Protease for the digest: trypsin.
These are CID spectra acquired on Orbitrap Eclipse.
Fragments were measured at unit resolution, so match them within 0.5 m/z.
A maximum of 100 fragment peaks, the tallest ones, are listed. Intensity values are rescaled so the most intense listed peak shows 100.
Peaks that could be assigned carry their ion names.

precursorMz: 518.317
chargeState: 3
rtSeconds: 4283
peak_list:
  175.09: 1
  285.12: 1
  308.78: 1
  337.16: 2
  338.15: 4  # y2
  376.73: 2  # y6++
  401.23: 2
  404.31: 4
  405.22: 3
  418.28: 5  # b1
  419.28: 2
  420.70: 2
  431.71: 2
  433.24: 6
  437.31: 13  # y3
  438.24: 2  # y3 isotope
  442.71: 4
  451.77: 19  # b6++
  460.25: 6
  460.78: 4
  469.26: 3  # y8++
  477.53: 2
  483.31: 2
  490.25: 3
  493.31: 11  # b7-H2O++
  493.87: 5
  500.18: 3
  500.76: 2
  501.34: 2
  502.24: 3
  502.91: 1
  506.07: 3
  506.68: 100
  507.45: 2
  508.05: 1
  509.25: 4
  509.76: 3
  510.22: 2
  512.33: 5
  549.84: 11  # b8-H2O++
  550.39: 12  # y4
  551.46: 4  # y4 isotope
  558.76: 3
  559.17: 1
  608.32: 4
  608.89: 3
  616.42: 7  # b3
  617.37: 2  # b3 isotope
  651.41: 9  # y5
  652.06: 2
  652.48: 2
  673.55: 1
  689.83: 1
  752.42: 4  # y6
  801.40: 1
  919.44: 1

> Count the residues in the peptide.
Length: 11 residues.

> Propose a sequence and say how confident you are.
[+304.2071]-IVVGQTTIVYR
Confidence: 99%

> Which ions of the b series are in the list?
b1, b3 and b6.

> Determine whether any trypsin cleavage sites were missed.
No missed sites.

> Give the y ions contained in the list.
y2, y3, y4, y5, y6 and y8.